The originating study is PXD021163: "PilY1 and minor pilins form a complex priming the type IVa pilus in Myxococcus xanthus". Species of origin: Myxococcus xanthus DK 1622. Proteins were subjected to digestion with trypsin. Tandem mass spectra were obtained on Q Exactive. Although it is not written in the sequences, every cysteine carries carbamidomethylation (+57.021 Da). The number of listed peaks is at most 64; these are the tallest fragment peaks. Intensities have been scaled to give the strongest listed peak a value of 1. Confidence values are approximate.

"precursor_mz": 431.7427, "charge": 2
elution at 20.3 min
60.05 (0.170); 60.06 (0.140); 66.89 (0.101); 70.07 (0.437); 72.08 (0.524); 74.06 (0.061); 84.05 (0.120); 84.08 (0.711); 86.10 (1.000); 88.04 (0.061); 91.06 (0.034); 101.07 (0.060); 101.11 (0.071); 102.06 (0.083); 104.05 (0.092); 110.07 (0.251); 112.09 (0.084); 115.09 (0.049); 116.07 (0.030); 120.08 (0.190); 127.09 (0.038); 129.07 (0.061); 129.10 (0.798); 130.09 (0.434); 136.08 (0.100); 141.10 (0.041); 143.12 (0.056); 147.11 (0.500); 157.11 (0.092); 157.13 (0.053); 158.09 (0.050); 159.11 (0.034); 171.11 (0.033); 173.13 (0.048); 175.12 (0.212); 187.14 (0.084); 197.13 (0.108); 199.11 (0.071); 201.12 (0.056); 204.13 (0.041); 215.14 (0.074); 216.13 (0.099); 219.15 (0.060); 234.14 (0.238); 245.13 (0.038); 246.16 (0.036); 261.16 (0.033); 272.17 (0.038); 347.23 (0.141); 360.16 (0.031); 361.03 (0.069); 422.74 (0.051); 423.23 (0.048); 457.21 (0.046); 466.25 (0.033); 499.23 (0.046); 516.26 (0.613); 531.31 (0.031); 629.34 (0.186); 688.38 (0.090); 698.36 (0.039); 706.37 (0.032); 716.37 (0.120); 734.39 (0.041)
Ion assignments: y1+ (147.11), y2+ (234.14), y3+ (347.23), y6+ (706.37), b4+ (516.26), b5+ (629.34), b6+ (716.37), y1-H2O+ (129.10), y1-NH3+ (130.09), y2-H2O+ (216.13), b4-NH3+ (499.23), b6-H2O+ (698.36), a6+ (688.38), p-H2O++ (422.74), p-NH3++ (423.23), int LS-CO (173.13), int LS (201.12), int PF (245.13), int PFD (360.16), imm(S) (60.05), imm(P) (70.07), imm(K-NH3) (84.08), imm(L/I) (86.10), imm(D) (88.04), imm(K) (101.11), imm(R-NH3) (112.09), imm(F) (120.08)
Likeliest peptide: RPFDLSK
Probability correct: 99%
Monoisotopic mass: 861.4709 Da
Explained intensity: 67%
Bonds covered: 4 of 6
From protein: histidine kinase (hsfB, Q1D1F8)
Residues: 372-378
Species: Myxococcus xanthus
Measured neutral mass: 861.471 Da